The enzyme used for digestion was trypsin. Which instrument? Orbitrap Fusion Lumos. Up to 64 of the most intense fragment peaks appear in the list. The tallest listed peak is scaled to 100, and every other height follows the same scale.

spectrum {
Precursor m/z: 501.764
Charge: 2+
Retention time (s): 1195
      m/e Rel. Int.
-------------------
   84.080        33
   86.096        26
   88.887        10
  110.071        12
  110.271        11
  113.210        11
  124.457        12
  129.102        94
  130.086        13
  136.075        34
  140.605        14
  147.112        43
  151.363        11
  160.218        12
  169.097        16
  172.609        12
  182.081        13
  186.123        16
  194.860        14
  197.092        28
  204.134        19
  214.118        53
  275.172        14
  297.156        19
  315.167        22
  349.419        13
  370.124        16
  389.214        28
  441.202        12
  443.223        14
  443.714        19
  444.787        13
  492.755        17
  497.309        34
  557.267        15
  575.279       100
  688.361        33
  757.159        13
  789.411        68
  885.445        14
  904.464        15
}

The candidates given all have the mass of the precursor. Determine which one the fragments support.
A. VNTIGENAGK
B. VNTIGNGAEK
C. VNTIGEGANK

VNTIGENAGK, candidate A.

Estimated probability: 99%
Fragment assignments:
575.279 → y6
129.102 → y1-H2O
789.411 → y8
214.118 → b2
147.112 → y1
84.080 → Imm-K-NH3
688.361 → y7
389.214 → y4
197.092 → b2-NH3
86.096 → Imm-L/I
315.167 → b3
204.134 → y2
297.156 → b3-H2O
443.714 → y9-NH3^2+
492.755 → parent-H2O^2+
186.123 → a2
557.267 → y6-H2O
275.172 → y3
885.445 → y9-H2O
443.223 → y9-H2O^2+
130.086 → y1-NH3